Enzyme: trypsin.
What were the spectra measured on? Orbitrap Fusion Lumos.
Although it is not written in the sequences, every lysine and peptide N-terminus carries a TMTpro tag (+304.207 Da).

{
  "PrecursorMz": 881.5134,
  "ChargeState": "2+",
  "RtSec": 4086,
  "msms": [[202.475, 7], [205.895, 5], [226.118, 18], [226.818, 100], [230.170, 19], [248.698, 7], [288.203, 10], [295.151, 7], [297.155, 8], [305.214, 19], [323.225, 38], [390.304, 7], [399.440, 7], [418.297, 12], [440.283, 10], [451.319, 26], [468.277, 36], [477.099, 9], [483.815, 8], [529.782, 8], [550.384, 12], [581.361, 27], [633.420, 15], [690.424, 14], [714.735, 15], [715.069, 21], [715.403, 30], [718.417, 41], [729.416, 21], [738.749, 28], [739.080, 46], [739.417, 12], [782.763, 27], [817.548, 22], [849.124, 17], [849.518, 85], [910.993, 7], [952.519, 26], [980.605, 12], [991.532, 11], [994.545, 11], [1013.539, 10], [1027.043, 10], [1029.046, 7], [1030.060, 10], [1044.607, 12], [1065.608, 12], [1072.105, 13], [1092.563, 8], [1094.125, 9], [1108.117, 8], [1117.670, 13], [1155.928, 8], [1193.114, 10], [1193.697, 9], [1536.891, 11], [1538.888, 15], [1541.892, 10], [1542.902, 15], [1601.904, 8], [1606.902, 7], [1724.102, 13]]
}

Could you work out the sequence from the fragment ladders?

The precursor sits at m/z 881.5134 with charge 2+, so the neutral mass is 1761.012 Da.

y ladder (C-terminus first), start = water + proton (19.018):
y1 451.319: +432.301 = K(+304.21)
y2 550.384: +99.065 = V
y? 1044.607: +494.223 = a gap, not read here
Gap between the last y ion and the whole peptide (MH+): 717.41 = a gap, not read here

b series (read from the N-terminus; start 1.007, a proton):
b1 468.277: +467.270 = Y with the terminal +304.21
b2 581.361: +113.084 = L/I
b3 718.417: +137.056 = H
b5 952.519: +234.102 = tentatively A + Y, or F + S, or H + P, order unknown
b6 1065.608: +113.089 = L/I
Going from the last b ion to the whole peptide (MH+ minus water): 678.40 = a gap, not read here

From b 1065.608, y 550.384 and the neutral mass: 147.03 = M(+15.99)

What the steps support is YLH<gap 234.102>LM(ox)VK; they leave the rest open. L is written for L/I.

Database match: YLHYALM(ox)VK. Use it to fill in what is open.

- YA: calculated 234.100, observed 234.102
Peptide mass: 1761.014 Da (calculated).

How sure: 99%
Assigned peaks:
y1+	451.32
y2+	550.38
y6+	1044.61
b1+	468.28
b2+	581.36
b3+	718.42
b5+	952.52
b6+	1065.61
y3-CH4SO+	633.42
y5-CH4SO+	817.55
y6-CH4SO+	980.61
y7-CH4SO+	1117.67
a1+	440.28
a3+	690.42
p-CH4SO++	849.52
cleaved tag	305.21